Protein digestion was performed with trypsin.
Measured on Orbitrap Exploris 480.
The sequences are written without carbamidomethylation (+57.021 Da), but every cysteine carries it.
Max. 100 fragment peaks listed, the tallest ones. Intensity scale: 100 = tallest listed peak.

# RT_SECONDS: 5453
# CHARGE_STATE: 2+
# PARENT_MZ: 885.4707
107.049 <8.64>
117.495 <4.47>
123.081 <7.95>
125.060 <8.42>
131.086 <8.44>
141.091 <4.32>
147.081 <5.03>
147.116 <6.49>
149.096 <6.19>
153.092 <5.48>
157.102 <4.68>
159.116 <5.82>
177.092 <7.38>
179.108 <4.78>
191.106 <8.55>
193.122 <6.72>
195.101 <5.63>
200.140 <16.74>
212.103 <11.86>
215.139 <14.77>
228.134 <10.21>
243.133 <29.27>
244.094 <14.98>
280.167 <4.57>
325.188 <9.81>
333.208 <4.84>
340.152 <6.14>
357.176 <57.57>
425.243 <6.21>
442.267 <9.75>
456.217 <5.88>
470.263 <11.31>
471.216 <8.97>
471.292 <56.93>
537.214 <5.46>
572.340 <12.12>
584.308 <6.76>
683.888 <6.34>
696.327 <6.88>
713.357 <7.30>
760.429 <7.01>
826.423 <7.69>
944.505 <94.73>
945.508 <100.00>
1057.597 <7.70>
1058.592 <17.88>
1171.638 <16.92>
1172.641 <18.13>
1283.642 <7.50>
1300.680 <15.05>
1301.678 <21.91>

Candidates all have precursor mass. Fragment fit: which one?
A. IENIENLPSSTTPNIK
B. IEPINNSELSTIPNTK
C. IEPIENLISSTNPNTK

A
b and y ions matched to peaks: 12 for A, 3 for B and 1 for C.

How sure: 99%
Fragment assignments: internal NI-CO (200.14), internal PN (212.10), a2+ (215.14), internal NI (228.13), b2+ (243.13), internal EN (244.09), internal NLP (325.19), b3-NH3+ (340.15), b3+ (357.18), a4+ (442.27), b4+ (470.26), y4+ (471.29), y5+ (572.34), b6-NH3+ (696.33), b6+ (713.36), y7+ (760.43), b7+ (826.42), y9+ (944.51), y9+ isotope (945.51), y10+ (1057.60), y11+ (1171.64), y11+ isotope (1172.64), y12-NH3+ (1283.64), y12+ (1300.68), y12+ isotope (1301.68)